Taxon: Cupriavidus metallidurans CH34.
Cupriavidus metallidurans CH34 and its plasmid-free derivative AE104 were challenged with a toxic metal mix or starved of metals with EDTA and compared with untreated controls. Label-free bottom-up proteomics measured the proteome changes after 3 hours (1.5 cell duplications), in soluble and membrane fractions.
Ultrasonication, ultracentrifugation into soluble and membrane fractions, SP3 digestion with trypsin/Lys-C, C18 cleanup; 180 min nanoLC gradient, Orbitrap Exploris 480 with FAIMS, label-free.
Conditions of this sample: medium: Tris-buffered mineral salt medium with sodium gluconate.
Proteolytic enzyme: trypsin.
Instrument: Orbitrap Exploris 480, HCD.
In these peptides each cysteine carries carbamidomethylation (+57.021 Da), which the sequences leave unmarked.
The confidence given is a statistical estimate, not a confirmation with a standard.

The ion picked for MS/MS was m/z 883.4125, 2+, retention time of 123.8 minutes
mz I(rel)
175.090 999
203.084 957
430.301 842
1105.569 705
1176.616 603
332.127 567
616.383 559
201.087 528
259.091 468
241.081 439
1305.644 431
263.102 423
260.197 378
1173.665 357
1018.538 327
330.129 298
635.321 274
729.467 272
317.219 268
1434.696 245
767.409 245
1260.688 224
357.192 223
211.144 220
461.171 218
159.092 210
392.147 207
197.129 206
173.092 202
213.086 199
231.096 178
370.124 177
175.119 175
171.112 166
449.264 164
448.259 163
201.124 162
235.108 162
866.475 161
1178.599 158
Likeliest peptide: MAEEEASCELWGLLK
Probability: 99%
Could also be: -
PTMs: only the fixed ones
Elemental formula: C76H120N18O26S2
Monoisotopic mass: 1764.8063 Da
Mass error: +2.4 ppm
Backbone bonds with an ion: 10 of 14
From protein: GTP cyclohydrolase FolE2 2 (folE2-2, Q1LK35)
Residues: 189-203
Precursor neutral mass: 1764.810 Da
Residues whose order the peaks leave open: M1-A2, C8-E9, G12-L13, L14-K15
Peak identities:
y2: 260.197
y4: 430.301
y5: 616.383
y6: 729.467
y8: 1018.538
y9: 1105.569
y10: 1176.616
y11: 1305.644
y12: 1434.696
b2: 203.084
b3: 332.127
b4: 461.171
a2: 175.090
internal GL: 171.112
internal AE-28: 173.092
internal AE: 201.087
internal EE-28: 231.096
internal EE-18: 241.081
internal EE: 259.091
internal AEE: 330.129
internal LWG: 357.192
imm. W: 159.092